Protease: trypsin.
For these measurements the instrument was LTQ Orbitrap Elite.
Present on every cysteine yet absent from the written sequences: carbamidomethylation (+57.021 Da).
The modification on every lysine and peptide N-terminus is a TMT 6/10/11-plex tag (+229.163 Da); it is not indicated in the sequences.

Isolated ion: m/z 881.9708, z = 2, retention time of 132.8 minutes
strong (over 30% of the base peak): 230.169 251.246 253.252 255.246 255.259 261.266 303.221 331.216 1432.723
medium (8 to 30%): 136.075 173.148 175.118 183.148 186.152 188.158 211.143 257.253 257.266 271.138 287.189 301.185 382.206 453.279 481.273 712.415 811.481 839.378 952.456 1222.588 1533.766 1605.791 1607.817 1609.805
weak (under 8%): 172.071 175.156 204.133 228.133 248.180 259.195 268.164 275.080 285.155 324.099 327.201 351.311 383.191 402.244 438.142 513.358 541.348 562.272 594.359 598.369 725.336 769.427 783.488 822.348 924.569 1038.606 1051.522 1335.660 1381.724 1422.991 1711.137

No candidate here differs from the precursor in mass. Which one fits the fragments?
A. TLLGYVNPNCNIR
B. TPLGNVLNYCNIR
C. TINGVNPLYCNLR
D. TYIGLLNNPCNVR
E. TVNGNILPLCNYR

It is B, TPLGNVLNYCNIR.

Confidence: 0.99
What each peak is: 175.12: y1, 402.24: y3, 562.27: y4, 725.34: y5, 839.38: y6, 952.46: y7, 1051.52: y8, 1222.59: y10, 1335.66: y11, 1432.72: y12, 331.22: b1, 541.35: b3, 598.37: b4, 712.42: b5, 811.48: b6, 924.57: b7, 1038.61: b8, 822.35: y6-NH3, 303.22: a1, 513.36: a3, 783.49: a6, 268.16: int PLG, 271.14: int GNV, 285.16: int LGN, 327.20: int NVL, 382.21: int PLGN, 438.14: int NYC, 481.27: int PLGNV, 594.36: int PLGNVL, 136.08: imm(Y), 230.17: intact tag